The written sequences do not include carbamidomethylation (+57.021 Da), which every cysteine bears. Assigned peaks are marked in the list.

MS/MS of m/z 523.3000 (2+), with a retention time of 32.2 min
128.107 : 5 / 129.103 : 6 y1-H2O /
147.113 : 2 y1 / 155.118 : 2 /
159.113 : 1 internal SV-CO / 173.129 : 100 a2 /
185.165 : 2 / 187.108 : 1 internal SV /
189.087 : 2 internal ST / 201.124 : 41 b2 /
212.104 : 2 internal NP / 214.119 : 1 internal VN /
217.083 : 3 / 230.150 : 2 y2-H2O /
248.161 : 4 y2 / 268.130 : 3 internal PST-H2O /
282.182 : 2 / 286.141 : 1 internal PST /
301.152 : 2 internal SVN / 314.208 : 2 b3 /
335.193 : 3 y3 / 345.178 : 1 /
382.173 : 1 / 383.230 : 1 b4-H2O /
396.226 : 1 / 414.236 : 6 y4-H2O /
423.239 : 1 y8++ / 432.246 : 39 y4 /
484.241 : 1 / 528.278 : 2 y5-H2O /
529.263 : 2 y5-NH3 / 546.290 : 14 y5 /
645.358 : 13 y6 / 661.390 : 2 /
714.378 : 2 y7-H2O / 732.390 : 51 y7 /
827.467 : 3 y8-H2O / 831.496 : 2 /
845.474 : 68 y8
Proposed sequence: TVISVNPSTK - 0.99
Formula: C45H80N12O16
Precursor mass error: +3.7 ppm
Backbone bonds with an ion: 8 of 9
Source protein: Vascular cell adhesion protein 1 (VCAM1, P19320)
Location: 226-235
Protein's organism: Homo sapiens
Order taken from the database: T1-V2

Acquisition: Source species: Homo sapiens. Fragmentation used: HCD.